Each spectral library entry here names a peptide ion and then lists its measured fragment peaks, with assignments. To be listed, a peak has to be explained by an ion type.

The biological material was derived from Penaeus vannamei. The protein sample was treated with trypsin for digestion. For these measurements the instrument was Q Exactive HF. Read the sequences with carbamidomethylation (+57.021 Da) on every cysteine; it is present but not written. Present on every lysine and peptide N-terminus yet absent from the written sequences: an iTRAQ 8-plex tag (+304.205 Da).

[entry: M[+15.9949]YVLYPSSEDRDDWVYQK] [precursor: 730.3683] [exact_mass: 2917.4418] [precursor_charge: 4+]
mz  I(rel)  assignment
101.071  47  immonium Q
136.076  1000  immonium Y
159.092  151  immonium W
305.209  197  cleaved tag
451.314  565  y1
452.243  154  b1
562.350  119  y2-NH3
579.375  101  y2
615.305  165  b2
650.377  59  b3-CH4SO
714.376  221  b3
742.436  136  y3
827.462  225  b4
946.429  90  b13^2+
964.969  148  y13^2+
965.465  201  y13^2+ iso1
990.518  63  b5
1039.479  85  b14^2+
//
How sure: 99%